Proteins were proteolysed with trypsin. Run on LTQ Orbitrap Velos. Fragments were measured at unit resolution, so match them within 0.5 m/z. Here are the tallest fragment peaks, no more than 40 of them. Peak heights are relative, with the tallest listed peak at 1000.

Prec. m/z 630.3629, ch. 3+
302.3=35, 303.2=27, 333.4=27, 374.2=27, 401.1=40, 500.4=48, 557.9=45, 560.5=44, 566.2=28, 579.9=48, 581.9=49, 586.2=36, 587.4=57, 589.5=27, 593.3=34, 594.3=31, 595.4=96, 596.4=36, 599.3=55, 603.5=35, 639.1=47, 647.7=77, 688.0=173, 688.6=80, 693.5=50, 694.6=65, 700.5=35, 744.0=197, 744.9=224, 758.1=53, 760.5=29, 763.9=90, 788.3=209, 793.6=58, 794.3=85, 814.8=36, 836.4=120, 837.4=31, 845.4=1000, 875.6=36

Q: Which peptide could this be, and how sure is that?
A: SLNSLVLYGNKITELPK (confidence 0.99)

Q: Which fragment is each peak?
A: 500.4 y(9)^2+; 581.9 y(10)^2+; 587.4 y(5); 595.4 b(11)^2+; 688.0 y(12)^2+; 700.5 y(6); 744.9 y(13)^2+; 788.3 y(14)^2+; 836.4 y(15)-H2O^2+ or y(15)-NH3^2+; 845.4 y(15)^2+

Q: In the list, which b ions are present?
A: b11.

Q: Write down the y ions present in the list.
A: y5, y6, y9, y10, y12, y13, y14 and y15.

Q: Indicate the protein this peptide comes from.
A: Slit homolog 2 protein (SLIT2, A0A8V0Y6V4), residues 352 to 368.